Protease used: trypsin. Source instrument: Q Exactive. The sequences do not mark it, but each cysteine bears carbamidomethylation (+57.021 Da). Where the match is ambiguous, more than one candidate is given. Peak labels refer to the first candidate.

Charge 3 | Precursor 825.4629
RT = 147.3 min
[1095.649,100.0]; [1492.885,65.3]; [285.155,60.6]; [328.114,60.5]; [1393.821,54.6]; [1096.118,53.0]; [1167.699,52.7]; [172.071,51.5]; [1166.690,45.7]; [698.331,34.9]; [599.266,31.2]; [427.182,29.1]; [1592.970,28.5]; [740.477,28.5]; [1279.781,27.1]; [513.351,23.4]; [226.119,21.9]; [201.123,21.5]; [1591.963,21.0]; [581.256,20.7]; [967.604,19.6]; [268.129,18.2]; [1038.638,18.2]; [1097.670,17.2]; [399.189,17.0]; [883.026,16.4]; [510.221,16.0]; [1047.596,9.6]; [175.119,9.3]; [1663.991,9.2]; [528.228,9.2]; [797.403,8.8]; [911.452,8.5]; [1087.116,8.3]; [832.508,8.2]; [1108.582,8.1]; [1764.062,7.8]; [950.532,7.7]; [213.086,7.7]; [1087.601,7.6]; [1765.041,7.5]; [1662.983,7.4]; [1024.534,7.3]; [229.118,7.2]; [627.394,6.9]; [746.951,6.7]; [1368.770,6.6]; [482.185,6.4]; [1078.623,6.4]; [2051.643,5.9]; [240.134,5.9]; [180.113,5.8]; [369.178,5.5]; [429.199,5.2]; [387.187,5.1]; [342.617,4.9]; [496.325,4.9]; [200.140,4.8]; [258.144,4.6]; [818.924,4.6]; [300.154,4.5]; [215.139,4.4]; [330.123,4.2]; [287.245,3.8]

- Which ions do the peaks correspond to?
  172.071 = b2, 175.119 = y1, 200.140 = y3-NH3++, 201.123 = int VT, 213.086 = int PD, 268.129 = b3-NH3, 285.155 = b3, 328.114 = int PDD, 387.187 = int DVTA, 427.182 = int PDDV, 496.325 = y4-NH3, 513.351 = y4, 528.228 = int PDDVT, 599.266 = int PDDVTA, 627.394 = y5, 740.477 = y6, 746.951 = y14++, 967.604 = y8, 1038.638 = y9, 1166.690 = y11, 1167.699 = y11 M+1, 1279.781 = y12, 1393.821 = y13, 1492.885 = y14, 1591.963 = y15, 1592.970 = y15 M+1, 1764.062 = y17

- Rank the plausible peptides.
  1. NGIPDDVTAVVNLAGANILNPLKR	secure

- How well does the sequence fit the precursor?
  Calculation gives m/z 825.4624, hence an error of +0.6 ppm.

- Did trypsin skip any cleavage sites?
  The number of missed sites is 1: after K23.

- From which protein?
  K07071 (MEDL_22467, A0A8S3RI05), residues 47 to 70.